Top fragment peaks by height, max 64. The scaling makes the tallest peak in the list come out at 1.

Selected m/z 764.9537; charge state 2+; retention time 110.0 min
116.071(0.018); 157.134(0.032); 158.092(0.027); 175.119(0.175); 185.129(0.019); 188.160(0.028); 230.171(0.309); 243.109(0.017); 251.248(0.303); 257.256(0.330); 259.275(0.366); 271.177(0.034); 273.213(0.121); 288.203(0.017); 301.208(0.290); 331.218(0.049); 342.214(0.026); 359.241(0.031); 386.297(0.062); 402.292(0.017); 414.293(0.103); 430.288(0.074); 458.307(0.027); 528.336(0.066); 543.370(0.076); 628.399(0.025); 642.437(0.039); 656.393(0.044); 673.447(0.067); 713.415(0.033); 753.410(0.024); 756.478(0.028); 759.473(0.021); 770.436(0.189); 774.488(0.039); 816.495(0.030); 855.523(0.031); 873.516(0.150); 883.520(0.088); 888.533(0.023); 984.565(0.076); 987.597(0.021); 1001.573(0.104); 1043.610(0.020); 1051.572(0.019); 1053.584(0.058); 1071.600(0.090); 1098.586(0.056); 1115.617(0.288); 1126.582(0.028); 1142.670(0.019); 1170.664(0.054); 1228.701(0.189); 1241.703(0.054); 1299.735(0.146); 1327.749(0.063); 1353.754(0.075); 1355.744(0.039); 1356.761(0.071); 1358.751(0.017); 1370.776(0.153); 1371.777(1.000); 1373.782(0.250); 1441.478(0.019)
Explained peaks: 158.092 -> y1-NH3, 175.119 -> y1, 230.171 -> cleaved tag, 243.109 -> internal QGG, 271.177 -> y2-NH3, 273.213 -> a1, 288.203 -> y2, 301.208 -> b1, 342.214 -> y3-NH3, 359.241 -> y3, 386.297 -> a2, 414.293 -> b2, 458.307 -> y4, 528.336 -> b3, 628.399 -> a4, 656.393 -> b4, 713.415 -> b5, 753.410 -> b6-NH3, 759.473 -> y7, 770.436 -> b6, 816.495 -> y8, 855.523 -> a7, 873.516 -> y9, 883.520 -> b7, 984.565 -> b8, 1001.573 -> y10, 1043.610 -> a9, 1053.584 -> b9-H2O, 1071.600 -> b9, 1098.586 -> y11-NH3, 1115.617 -> y11, 1142.670 -> a10, 1170.664 -> b10, 1228.701 -> y12, 1241.703 -> b11
Sequence: [TMT6plex]-AINQGGLTSVAIR
P(correct): 0.99
Modifications: a TMT 6/10/11-plex tag on the N-terminus; Monoisotopic mass: 1527.8936 Da; Precursor error: -0.5 ppm; Explained intensity: 46%; Protein's organism: Mytilus galloprovincialis; Termini: one end was not made by the enzyme

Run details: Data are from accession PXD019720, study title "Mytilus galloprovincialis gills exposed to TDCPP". The sample was prepared from Mytilus galloprovincialis. The protein sample was treated with trypsin for digestion. Note that the instrument was LTQ Orbitrap Elite.